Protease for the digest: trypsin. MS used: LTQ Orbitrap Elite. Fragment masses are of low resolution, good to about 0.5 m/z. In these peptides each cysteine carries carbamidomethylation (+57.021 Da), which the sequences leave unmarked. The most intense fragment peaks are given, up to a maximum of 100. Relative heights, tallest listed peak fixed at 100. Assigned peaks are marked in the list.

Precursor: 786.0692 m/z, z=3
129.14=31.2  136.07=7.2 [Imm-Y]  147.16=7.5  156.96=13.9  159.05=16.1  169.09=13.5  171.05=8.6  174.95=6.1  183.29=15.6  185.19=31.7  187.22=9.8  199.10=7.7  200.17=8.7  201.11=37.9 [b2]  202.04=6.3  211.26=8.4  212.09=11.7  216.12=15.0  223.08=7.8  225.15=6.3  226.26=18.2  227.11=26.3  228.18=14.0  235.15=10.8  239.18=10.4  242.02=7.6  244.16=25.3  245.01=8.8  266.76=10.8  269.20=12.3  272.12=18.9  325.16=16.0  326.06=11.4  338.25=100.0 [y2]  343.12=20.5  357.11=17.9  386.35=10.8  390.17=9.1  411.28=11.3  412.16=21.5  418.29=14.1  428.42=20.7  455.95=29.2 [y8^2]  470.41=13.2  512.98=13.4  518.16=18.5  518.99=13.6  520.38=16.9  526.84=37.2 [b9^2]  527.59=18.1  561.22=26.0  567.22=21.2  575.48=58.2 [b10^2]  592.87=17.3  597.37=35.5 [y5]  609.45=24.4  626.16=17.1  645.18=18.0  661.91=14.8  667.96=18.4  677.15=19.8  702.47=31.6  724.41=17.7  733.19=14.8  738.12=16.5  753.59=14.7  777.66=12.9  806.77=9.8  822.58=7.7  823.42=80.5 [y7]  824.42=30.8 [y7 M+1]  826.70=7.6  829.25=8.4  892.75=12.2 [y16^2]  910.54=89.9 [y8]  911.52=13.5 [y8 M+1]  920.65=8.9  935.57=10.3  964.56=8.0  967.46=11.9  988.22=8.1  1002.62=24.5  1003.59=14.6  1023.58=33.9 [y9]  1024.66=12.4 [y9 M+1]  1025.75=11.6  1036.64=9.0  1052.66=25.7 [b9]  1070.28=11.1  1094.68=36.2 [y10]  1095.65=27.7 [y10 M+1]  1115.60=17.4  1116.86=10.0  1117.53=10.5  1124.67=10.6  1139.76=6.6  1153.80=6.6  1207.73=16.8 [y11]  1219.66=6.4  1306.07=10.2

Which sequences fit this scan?
1) ISKPFHDLNPIAISPESGDYR [99%]

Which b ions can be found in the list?
b2, b9 and b10.

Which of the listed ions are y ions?
y2, y5, y7, y8, y9, y10, y11 and y16.